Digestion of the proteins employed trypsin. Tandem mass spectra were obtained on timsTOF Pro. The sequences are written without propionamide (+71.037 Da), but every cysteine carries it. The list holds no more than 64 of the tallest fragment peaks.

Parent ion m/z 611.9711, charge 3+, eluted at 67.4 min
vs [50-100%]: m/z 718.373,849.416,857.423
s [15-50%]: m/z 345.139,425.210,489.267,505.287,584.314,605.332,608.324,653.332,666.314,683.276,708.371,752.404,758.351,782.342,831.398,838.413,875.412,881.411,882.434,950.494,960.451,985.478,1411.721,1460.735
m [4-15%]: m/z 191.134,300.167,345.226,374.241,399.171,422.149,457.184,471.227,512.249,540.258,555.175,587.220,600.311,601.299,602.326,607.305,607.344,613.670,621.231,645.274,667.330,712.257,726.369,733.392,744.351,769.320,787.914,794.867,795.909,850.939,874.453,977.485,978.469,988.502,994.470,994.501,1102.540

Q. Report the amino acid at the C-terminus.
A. It is lysine (K).

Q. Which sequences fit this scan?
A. LPLMECVQMTQDVQK
How sure: confident, 99%
Next best: none

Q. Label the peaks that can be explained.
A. y6 (718.373), y7 (849.416), b7 (857.423), b6 (758.351), b5 (584.314), y8-NH3 (960.451), b8 (985.478), internal-TQD (345.139), y7(2+) (425.210), y4 (489.267), y7-H2O (831.398), y3 (374.241), internal-PLME (471.227), internal-PLMEC (645.274), y5-H2O(2+) (300.167), y8 (977.485)

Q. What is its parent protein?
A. ATP-dependent 6-phosphofructokinase, platelet type (PFKP, Q01813), residues 355 to 369.

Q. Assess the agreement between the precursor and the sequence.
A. We calculate m/z 611.9684, so the error is +4.4 ppm.

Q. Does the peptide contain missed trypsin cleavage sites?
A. No, none.

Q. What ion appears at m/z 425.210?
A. Identity of m/z 425.210: y7(2+) - the last 7 residues (MTQDVQK), charge 2+.